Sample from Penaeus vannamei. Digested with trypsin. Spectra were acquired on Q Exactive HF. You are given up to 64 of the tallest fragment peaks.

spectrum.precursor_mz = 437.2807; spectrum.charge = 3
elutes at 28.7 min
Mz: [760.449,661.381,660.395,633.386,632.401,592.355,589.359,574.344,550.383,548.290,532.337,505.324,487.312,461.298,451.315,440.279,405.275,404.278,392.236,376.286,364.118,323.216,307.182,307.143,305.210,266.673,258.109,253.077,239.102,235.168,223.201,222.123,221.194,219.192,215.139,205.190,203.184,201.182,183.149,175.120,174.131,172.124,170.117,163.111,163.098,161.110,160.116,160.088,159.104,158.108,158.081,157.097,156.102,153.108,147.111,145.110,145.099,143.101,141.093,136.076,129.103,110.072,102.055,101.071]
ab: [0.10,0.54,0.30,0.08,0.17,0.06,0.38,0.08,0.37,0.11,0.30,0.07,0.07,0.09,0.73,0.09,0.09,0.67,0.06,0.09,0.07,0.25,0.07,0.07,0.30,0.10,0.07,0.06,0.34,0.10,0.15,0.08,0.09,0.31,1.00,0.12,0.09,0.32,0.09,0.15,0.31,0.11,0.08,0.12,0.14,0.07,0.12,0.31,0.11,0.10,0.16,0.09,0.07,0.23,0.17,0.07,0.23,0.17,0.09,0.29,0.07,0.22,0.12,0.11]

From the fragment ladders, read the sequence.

With m/z 437.2807 and charge 3+, the precursor has a neutral mass of 1308.820 Da.

b series, N-terminal residue first, counted from a proton (1.007):
b1 404.278: +403.271 = V with the terminal +304.21
b2 461.298: +57.020 = G
b3 532.337: +71.039 = A
b4 661.381: +129.044 = E
b5 760.449: +99.068 = V
End of the b ladder to MH+ - H2O: 531.37 = perhaps K(+304.21) + V (order unknown)

So far the sequence reads [+304.2054]-VGAEV{531.37}, with masses in place of the unread parts.

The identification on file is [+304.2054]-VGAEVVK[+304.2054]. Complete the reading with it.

VK[+304.2054] weighs 531.369, for the gap of 531.37.
Calculated mass 1308.823 Da; observed 1308.820 Da.

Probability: 0.99
Marked peaks:
  451.315 y1
  404.278 b1
  661.381 b4
  550.383 y2
  532.337 b3
  305.210 intact tag
  102.055 imm E
  760.449 b5
  461.298 b2
  376.286 a1
  633.386 a4
  258.109 internal GAE